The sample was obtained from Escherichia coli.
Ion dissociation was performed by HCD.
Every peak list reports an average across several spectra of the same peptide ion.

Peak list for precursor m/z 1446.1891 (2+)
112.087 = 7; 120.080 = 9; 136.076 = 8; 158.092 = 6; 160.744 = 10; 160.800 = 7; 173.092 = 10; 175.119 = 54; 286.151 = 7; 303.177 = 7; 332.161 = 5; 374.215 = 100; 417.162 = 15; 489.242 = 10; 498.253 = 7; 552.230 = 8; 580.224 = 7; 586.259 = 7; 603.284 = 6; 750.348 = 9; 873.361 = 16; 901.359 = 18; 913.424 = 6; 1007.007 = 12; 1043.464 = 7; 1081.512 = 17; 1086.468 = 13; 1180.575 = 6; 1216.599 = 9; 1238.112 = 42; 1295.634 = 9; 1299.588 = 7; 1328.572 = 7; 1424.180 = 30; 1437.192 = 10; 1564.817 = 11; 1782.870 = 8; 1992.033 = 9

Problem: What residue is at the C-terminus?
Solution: Arginine (R)

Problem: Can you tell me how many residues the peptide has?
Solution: Number of residues: 26.

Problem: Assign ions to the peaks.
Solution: 175.12 y1 | 303.18 y2 | 374.22 y3 | 489.24 y4 | 603.28 y5 | 913.42 y7 | 1081.51 y9 | 1180.58 y10 | 1564.82 y14 | 1238.11 y22^2 | 1295.63 y23^2 | 173.09 b2 | 417.16 b4 | 580.22 b5 | 901.36 b8 | 158.09 y1-NH3 | 286.15 y2-NH3 | 586.26 y5-NH3 | 552.23 a5 | 873.36 a8 | 1437.19 precursor-H2O^2 | 332.16 int(PAY) | 498.25 int(PVTEA) | 112.09 Imm-R-NH3 | 120.08 Imm-F | 136.08 Imm-Y

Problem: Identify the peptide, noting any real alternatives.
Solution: TAEDYLGEPVTEAVITVPAYFNDAQR and a sodium ion in place of a proton (+21.982 Da), position not fixed by the fragments (prob. 99%)

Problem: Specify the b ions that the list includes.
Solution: b2, b4, b5 and b8.

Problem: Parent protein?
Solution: Chaperone protein DnaK (dnaK, P0A6Y8), residues 126 to 151.

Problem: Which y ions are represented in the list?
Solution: y1, y2, y3, y4, y5, y7, y9, y10, y14, y22 and y23.